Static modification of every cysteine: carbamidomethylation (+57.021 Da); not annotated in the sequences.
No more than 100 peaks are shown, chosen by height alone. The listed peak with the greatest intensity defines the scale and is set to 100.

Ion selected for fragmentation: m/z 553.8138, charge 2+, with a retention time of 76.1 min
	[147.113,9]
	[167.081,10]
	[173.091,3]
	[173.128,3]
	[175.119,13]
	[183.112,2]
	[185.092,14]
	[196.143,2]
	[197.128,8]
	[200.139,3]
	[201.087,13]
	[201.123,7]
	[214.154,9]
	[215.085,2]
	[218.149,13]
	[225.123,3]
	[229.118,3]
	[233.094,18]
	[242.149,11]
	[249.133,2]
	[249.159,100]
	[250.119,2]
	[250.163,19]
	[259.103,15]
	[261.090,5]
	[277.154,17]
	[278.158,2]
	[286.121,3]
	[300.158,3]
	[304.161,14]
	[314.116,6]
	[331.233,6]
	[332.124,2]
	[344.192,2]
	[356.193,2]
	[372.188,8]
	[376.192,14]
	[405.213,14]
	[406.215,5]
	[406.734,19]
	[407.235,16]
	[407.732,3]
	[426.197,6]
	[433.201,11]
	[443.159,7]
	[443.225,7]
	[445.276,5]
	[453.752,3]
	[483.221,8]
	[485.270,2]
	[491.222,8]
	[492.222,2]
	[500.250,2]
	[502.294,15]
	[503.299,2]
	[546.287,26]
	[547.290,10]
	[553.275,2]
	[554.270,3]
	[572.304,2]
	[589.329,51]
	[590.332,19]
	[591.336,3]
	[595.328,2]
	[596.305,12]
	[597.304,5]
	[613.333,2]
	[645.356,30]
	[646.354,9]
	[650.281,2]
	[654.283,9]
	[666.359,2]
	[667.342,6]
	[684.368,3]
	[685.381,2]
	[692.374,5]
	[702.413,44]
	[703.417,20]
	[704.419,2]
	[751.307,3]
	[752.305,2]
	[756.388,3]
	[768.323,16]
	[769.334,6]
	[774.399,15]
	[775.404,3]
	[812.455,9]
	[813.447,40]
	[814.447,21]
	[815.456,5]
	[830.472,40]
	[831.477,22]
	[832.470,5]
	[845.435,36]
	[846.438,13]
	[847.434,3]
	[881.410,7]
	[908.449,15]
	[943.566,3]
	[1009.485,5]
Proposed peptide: YIQISGNLAK (0.99)
Mods: none | Elemental formula: C50H83N13O15 | Theoretical neutral mass: 1105.6132 Da | Cleavages seen: 8 of 9
Labelled peaks: y1 at 147.113, y2 at 218.149, y3 at 331.233, y4 at 445.276, y5 at 502.294, y6 at 589.329, y7 at 702.413, y8 at 830.472, b2 at 277.154, b3 at 405.213, y2-H2O at 200.139, y2-NH3 at 201.123, y5-NH3 at 485.270, y6-NH3 at 572.304, y7-NH3 at 685.381, y8-H2O at 812.455, y8-NH3 at 813.447, y8-H2O²⁺ at 406.734, a2 at 249.159, int IQ-CO at 214.154, int IQ at 242.149, int SGN at 259.103, int GNLA at 356.193, int ISGN at 372.188, a2+i at 250.163, b2+i at 278.158, b3+i at 406.215, y8-H2O²⁺+i at 407.235, y8-H2O²⁺+2i at 407.732, y5+i at 503.299, y6+i at 590.332, y6+2i at 591.336, y7+i at 703.417, y7+2i at 704.419, y8-NH3+i at 814.447, y8-NH3+2i at 815.456, y8+i at 831.477
Apparently also in the isolation window: EMAEVLEER [z=2] - y1 at 175.119, b2 at 261.090, y2 at 304.161, b3 at 332.124, y3 at 433.201, y4 at 546.287, y5 at 645.356, y6 at 774.399, y7 at 845.435

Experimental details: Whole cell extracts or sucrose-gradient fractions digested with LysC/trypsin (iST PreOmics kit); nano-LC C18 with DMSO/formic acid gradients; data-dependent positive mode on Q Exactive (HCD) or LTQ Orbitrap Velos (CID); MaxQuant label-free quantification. The sample: organism: Bdellovibrio bacteriovorus; material: cells; extract: whole cell extract; method: Q Exactive, HCD, 120 min gradient. Protease for the digest: trypsin. Ion dissociation was performed by HCD.